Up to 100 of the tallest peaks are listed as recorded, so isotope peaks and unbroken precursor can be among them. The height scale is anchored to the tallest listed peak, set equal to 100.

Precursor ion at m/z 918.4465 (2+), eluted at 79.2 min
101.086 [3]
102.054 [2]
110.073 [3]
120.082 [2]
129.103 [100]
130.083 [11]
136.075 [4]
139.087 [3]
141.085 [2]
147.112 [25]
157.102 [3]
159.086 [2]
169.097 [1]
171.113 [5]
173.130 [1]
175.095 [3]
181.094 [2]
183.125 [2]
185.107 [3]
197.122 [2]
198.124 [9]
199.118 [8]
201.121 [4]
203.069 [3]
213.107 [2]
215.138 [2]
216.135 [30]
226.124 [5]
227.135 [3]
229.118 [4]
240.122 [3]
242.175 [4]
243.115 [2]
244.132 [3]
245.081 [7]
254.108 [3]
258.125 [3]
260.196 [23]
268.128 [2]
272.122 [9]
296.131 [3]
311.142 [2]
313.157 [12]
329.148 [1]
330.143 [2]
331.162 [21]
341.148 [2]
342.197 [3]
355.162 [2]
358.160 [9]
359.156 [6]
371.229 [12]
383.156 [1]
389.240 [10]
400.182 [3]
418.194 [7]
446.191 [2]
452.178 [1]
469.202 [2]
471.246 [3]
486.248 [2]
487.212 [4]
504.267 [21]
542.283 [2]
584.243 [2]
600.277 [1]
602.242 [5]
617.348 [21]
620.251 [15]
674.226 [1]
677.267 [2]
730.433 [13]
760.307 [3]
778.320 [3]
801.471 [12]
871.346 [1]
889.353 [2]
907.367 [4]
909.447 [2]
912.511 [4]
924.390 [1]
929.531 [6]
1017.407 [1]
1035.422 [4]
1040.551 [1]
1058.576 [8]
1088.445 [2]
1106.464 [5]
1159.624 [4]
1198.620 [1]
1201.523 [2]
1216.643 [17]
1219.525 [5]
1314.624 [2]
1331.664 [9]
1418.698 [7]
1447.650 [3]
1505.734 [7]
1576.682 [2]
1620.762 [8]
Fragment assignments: 147.112 (y1 +K), 260.196 (y2 +L), 389.240 (y3 +E), 504.267 (y4 +D), 617.348 (y5 +L), 730.433 (y6 +L), 801.471 (y7 +A), 929.531 (y8 +Q), 1058.576 (y9 +E), 1159.624 (y10 +T), 1216.643 (y11 +G), 1331.664 (y12 +D), 1418.698 (y13 +S), 1505.734 (y14 +S), 1620.762 (y15 +D), 216.135 (b2 +SK), 331.162 (b3 +D), 418.194 (b4 +S), 620.251 (b6 +SD), 677.267 (b7 +G), 778.320 (b8 +T), 907.367 (b9 +E), 1035.422 (b10 +Q), 1106.464 (b11 +A), 1447.650 (b14 +LLD), 1576.682 (b15 +E), 129.103 (y1-H2O), 371.229 (y3-H2O), 486.248 (y4-H2O), 912.511 (y8-NH3), 1040.551 (y9-H2O), 1198.620 (y11-H2O), 198.124 (b2-H2O), 400.182 (b4-H2O), 487.212 (b5-H2O), 602.242 (b6-H2O), 760.307 (b8-H2O), 889.353 (b9-H2O), 1017.407 (b10-H2O), 1088.445 (b11-H2O), 1201.523 (b12-H2O), 1314.624 (b13-H2O), 909.447 (parent-H2O++), 201.121 (internal-LD-CO), 229.118 (internal-LD), 329.148 (internal-EQA), 341.148 (internal-TEQ-H2O), 358.160 (internal-LDE), 359.156 (internal-TEQ), 471.246 (internal-LLDE), 102.054 (imm. E)
Call: SKDSSDGTEQALLDELK
Confidence: very high
Mods: none; Chemical formula: C75H126N20O33; Theoretical neutral mass: 1834.8796 Da; Precursor mass error: -0.6 ppm; Matched intensity: 75%; Bond coverage: 15 of 16; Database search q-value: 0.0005; Neutral mass: 1834.878 Da; Residues whose order the peaks leave open: S1-K2

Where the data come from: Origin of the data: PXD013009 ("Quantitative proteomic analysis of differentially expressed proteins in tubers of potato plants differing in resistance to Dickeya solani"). The analysed material came from Solanum tuberosum. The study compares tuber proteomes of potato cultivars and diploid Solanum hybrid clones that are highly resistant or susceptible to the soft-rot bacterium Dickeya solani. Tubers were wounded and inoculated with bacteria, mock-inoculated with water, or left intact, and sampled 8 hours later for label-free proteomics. The sample: material: tuber tissue. Digestion enzyme: trypsin. Source instrument: Q Exactive.